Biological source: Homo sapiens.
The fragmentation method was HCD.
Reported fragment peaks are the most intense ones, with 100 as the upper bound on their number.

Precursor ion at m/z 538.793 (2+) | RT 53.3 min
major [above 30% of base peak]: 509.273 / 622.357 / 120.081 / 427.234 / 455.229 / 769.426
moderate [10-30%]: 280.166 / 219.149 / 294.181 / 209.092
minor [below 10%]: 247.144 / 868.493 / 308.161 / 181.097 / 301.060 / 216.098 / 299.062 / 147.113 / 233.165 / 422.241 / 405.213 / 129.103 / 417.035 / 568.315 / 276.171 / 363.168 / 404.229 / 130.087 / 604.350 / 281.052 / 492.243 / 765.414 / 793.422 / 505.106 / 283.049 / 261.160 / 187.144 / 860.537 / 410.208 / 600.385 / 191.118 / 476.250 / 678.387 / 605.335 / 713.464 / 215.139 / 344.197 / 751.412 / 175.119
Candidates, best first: {"[-17.0265]-QPVFLSQFK": "very high"}
Cleavages seen: 7 of 8 | Protein match: Methyltransferase-like protein 22 (METTL22, Q9BUU2) | Residues: 43-51 | Precursor neutral mass: 1075.571 Da | Residues the ladder does not order: Q1-P2
Peak identities:
mz,ion
147.113,y1
294.181,y2
422.241,y3
509.273,y4
622.357,y5
769.426,y6
868.493,y7
209.092,b2
308.161,b3
455.229,b4
568.315,b5
129.103,y1-H2O
130.087,y1-NH3
276.171,y2-H2O
404.229,y3-H2O
405.213,y3-NH3
492.243,y4-NH3
604.350,y5-H2O
605.335,y5-NH3
751.412,y6-H2O
181.097,a2
280.166,a3
427.234,a4
216.098,internal-SQ
219.149,internal-VF-CO
233.165,internal-FL-CO
247.144,internal-VF
261.160,internal-FL
344.197,internal-PVF
363.168,internal-SQF
476.250,internal-FLSQ
120.081,immonium F